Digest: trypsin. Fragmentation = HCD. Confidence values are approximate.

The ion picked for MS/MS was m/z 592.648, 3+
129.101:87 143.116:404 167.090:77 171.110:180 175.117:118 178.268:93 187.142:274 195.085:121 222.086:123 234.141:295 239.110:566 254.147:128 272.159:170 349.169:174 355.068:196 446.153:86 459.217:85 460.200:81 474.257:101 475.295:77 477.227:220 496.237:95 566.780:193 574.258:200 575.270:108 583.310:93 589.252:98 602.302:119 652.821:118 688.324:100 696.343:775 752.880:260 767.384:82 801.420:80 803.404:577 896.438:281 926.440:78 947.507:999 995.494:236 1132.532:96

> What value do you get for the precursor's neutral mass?
Neutral mass = 3 × (m/z − 1.00728) = 1774.922 Da.

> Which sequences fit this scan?
#1 GITISTAHVEYETAKR: 99%

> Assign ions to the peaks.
{"a2": 143.12, "b2": 171.11, "y1": 175.12, "b3-18": 254.15, "b3": 272.16, "y4": 475.30, "y9^2": 566.78, "y10^2": 602.30, "y11^2": 652.82, "y12^2": 696.34, "y13^2": 752.88, "y6": 767.38, "y14^2": 803.40, "y7": 896.44, "y8": 995.49}